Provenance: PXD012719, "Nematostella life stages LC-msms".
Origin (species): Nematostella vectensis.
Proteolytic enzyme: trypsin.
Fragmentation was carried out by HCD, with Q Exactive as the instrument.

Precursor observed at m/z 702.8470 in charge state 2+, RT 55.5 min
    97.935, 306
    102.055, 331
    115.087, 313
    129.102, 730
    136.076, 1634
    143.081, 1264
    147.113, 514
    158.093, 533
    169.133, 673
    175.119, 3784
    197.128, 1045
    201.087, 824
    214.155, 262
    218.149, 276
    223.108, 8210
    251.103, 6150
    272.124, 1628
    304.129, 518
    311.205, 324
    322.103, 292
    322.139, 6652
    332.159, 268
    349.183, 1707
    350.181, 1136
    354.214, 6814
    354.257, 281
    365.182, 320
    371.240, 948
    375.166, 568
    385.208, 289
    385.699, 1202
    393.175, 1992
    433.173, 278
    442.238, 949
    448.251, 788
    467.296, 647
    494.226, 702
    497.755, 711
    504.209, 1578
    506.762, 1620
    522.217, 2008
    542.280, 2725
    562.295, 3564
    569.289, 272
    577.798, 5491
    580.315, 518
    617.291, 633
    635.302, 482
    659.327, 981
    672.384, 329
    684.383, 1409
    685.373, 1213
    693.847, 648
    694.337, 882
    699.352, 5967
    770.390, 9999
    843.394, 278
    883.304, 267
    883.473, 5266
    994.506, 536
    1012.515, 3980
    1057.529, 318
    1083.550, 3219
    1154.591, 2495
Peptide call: SYAAEIAHNVSSR
Confidence: 99%
Also possible: none found
Mods: none
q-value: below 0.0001
Protein's organism: Nematostella vectensis
Neutral mass: 1403.679 Da
Peak assignments: 175.119 -> y1; 349.183 -> y3; 448.251 -> y4; 562.295 -> y5; 699.352 -> y6; 350.181 -> y6(2+); 770.390 -> y7; 385.699 -> y7(2+); 883.473 -> y8; 442.238 -> y8(2+); 1012.515 -> y9; 506.762 -> y9(2+); 1083.550 -> y10; 542.280 -> y10(2+); 1154.591 -> y11; 577.798 -> y11(2+); 659.327 -> y12(2+); 251.103 -> b2; 322.139 -> b3; 393.175 -> b4; 522.217 -> b5; 635.302 -> b6; 843.394 -> b8; 158.093 -> y1-17; 332.159 -> y3-17; 994.506 -> y9-18; 497.755 -> y9-18(2+); 569.289 -> y11-17(2+); 304.129 -> b3-18; 375.166 -> b4-18; 504.209 -> b5-18; 617.291 -> b6-18; 223.108 -> a2; 365.182 -> a4; 494.226 -> a5; 693.847 -> precursor-18(2+); 694.337 -> precursor-17(2+); 115.087 -> internal-AA-28; 143.081 -> internal-AA; 201.087 -> internal-AE; 272.124 -> internal-AAE; 385.208 -> internal-AAEI; 102.055 -> imm(E); 136.076 -> imm(Y)